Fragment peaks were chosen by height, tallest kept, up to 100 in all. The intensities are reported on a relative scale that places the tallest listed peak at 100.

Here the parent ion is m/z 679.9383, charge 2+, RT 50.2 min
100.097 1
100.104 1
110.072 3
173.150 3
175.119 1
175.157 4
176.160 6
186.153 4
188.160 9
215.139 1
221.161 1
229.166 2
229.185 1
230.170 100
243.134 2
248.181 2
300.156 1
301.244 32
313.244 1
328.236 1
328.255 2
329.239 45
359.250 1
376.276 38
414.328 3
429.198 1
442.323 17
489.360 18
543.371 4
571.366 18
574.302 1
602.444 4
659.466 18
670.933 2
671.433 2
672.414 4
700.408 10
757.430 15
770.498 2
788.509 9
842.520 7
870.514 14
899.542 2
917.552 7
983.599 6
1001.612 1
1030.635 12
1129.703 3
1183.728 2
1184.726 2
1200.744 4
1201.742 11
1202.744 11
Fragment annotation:
376.276 y1 +K[TMT6plex]
489.360 y2 +L
602.444 y3 +L
659.466 y4 +G
788.509 y5 +E
917.552 y6 +E
1030.635 y7 +L
329.239 b1 +[TMT6plex]-V
442.323 b2 +L
571.366 b3 +E
700.408 b4 +E
757.430 b5 +G
870.514 b6 +L
983.599 b7 +L
359.250 y1-NH3
770.498 y5-H2O
899.542 y6-H2O
301.244 a1
414.328 a2
543.371 a3
672.414 a4
842.520 a6
670.933 precursor-H2O^2
215.139 LE-CO internal
243.134 LE internal
300.156 EGL internal
429.198 LEEG internal
230.170 tag ion
671.433 precursor-H2O^2 iso1
Assignment: [TMT6plex]-VLEEGLLK[TMT6plex]
Match confidence: 99%
Next best: nothing close
Molecular formula: C57[13C]8H113N11[15N]2O17 | Calculated mass: 1357.8586 Da | Error: +2.5 ppm | Bonds covered: 7 of 7 | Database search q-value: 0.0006 | Protein's organism: Mus musculus

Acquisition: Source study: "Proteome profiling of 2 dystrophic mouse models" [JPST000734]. The origin of the sample is Mus musculus. Experimental condition: strain: C57BL/6 background; material: tibialis anterior muscle; health: mixed: healthy and Duchenne muscular dystrophy models; time: 16 weeks of age; multiplexed genotypes: wild type, mdx, mdx52 (3 mice each); fraction: IEF fraction 53. The sample was digested using trypsin. The instrument was Q Exactive, and the fragmentation method was HCD.